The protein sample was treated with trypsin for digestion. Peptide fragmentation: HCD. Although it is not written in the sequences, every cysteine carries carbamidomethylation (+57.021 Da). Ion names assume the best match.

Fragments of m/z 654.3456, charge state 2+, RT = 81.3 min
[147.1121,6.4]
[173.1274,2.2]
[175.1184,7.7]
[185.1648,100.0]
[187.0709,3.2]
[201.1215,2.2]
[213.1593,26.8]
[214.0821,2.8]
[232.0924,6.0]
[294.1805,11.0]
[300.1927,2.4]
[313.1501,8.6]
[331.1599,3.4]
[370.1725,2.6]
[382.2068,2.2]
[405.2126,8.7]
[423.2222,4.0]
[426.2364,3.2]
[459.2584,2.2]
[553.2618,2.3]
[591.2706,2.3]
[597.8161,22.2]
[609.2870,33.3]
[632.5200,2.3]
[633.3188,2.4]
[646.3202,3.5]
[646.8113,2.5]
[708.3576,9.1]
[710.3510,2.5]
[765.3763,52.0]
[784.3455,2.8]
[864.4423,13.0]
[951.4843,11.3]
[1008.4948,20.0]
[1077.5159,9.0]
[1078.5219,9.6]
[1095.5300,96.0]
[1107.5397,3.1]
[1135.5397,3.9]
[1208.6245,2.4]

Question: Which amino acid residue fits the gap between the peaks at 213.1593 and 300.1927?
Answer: Gap of 87.0334 observed, consistent with residue mass 87.0320 for serine (S).

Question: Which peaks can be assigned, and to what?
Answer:
  147.1121 y_1 +K
  294.1805 y_2 +F
  423.2222 y_3 +E
  609.2870 y_5 +GE
  708.3576 y_6 +V
  765.3763 y_7 +G
  864.4423 y_8 +V
  951.4843 y_9 +S
  1008.4948 y_10 +G
  1095.5300 y_11 +S
  1208.6245 y_12 +I
  213.1593 b_2 +VI
  300.1927 b_3 +S
  405.2126 y_3-H2O
  591.2706 y_5-H2O
  1077.5159 y_11-H2O
  426.2364 b_5-H2O
  185.1648 a_2
  173.1274 int(IS-CO)
  187.0709 int(GE)
  201.1215 int(IS)
  214.0821 int(SGS-H2O)
  232.0924 int(SGS)
  331.1599 int(SGSV)
  1078.5219 y_11-H2O isotope

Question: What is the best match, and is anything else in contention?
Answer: VISGSVGVGEEFK
Confidence in the match: 99%

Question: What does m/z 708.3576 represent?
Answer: The ion y_6 gives the peak at m/z 708.3576; it corresponds to the last 6 residues (VGEEFK), charge 1+.

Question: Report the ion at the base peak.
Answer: The ion at m/z 185.1648 is a_2, corresponding to the first 2 residues (VI), charge 1+, minus CO.